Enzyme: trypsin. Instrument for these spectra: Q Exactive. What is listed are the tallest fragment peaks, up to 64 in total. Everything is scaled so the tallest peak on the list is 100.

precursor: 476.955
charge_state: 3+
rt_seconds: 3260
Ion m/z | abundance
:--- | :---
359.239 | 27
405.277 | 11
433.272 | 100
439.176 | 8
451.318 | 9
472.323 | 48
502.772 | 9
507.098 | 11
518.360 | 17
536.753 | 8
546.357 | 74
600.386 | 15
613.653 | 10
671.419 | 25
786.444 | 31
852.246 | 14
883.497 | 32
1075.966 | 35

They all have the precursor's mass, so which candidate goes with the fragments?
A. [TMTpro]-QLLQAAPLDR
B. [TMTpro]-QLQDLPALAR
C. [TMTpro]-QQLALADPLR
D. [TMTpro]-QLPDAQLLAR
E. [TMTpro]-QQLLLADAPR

[TMTpro]-QLPDAQLLAR, choice D.

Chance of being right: 0.99
Peak labels:
y3: 359.239
a1: 405.277
b1: 433.272
y4: 472.323
a2: 518.360
b2: 546.357
y5: 600.386
y6: 671.419
y7: 786.444
y8: 883.497